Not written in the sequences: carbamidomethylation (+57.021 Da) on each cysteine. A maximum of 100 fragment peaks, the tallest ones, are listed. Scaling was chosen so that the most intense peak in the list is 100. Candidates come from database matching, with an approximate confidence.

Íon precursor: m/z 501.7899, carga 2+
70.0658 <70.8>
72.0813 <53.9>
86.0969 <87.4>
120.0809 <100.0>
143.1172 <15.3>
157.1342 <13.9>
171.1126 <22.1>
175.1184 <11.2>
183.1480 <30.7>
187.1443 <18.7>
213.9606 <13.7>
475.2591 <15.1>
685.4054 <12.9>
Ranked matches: {"VAFPLAQTR": "near certain"}
Modified residues: none | Molecular formula: C46H75N13O12 | Share of listed intensity explained: 83% | Backbone bonds with an ion: 4 of 8 | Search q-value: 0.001
Peak assignments: 70.0658 = imm P, 72.0813 = imm V, 86.0969 = imm L/I, 120.0809 = imm F, 143.1172 = a2, 171.1126 = b2, 175.1184 = y1, 475.2591 = y4, 685.4054 = y6

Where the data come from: Sample source (organism): Microbacterium sp. LEw-1055. The sample: strain: Viu22. Protease: trypsin. Instrument = Q Exactive HF.